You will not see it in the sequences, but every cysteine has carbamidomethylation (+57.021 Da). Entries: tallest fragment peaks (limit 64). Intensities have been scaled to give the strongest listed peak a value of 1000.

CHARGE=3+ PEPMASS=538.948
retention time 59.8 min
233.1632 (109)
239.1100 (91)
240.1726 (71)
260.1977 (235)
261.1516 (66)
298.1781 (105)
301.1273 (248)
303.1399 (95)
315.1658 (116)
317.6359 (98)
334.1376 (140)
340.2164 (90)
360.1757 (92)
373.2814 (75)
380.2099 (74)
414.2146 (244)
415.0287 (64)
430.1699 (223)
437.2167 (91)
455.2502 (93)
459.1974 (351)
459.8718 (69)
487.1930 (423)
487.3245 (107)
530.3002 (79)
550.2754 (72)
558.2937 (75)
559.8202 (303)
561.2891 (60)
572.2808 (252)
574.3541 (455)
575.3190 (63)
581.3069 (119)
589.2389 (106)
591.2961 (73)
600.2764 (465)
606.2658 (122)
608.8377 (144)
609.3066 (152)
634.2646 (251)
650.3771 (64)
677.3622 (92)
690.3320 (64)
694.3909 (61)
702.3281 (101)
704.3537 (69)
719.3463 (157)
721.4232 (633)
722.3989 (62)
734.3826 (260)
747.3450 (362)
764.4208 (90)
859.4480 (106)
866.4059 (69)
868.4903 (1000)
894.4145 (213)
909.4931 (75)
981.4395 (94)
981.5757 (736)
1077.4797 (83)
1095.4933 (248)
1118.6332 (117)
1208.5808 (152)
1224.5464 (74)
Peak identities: y2 at 260.1977, y3 at 373.2814, y4 at 487.3245, y5 at 574.3541, y6 at 721.4232, y7 at 868.4903, y8 at 981.5757, y9 at 1118.6332, y9++ at 559.8202, y12++ at 734.3826, b3 at 334.1376, b5 at 634.2646, b5++ at 317.6359, b6 at 747.3450, b7 at 894.4145, b10-H2O at 1224.5464, a5 at 606.2658, a6 at 719.3463, internal-YH at 301.1273, internal-SNL at 315.1658, internal-YHL at 414.2146, internal-EYH at 430.1699, internal-GEYH at 487.1930
Best match: FGEYHLFFSNLLK
Confidence: confident
Modified residues: none | Monoisotopic mass: 1613.8242 Da | Share of listed intensity explained: 59% | Source protein: Vacuolar protein sorting-associated protein 45 homolog (VPS45, O49048) | Residues: 92-104 | Taxon: Arabidopsis thaliana | Neutral mass: 1613.822 Da

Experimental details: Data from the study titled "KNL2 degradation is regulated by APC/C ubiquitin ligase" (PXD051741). The sample was taken from Arabidopsis thaliana. Conditions of this sample: extract: IgG bead affinity purification, in-gel tryptic digest. Proteolysis was carried out with trypsin. Measured on maXis.